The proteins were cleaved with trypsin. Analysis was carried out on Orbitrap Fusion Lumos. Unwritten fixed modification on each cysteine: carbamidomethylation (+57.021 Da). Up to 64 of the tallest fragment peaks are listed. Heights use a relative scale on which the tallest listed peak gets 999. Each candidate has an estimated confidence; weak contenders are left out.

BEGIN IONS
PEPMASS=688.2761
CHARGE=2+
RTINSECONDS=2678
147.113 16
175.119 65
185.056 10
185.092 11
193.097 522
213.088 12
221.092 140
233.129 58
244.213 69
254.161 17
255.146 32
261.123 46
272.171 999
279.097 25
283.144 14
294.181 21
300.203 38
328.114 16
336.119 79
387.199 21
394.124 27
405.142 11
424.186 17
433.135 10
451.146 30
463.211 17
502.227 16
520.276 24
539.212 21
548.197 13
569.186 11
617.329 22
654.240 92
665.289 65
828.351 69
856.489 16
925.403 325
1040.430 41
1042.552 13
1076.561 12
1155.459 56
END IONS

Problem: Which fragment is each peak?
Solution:
175.119: y1
185.092: internal DP-CO
193.097: a2
213.088: internal DP
221.092: b2
233.129: internal PY-CO
254.161: y2-H2O
255.146: y2-NH3
261.123: internal PY
272.171: y2
279.097: internal YD
328.114: internal DDP
336.119: b3
387.199: y3
394.124: internal YDD
424.186: internal PYY
433.135: b4-H2O
451.146: b4
463.211: y7(2+)
502.227: y4
539.212: internal DPYY
548.197: b5
654.240: internal PYYDD
665.289: y5
828.351: y6
925.403: y7
1040.430: y8
1155.459: y9

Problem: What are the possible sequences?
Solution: {"GYDDPYYDDPR": 0.99}

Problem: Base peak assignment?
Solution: m/z 272.171 corresponds to y2, i.e. the last 2 residues (PR), charge 1+.

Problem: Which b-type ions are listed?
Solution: b2, b3, b4 and b5.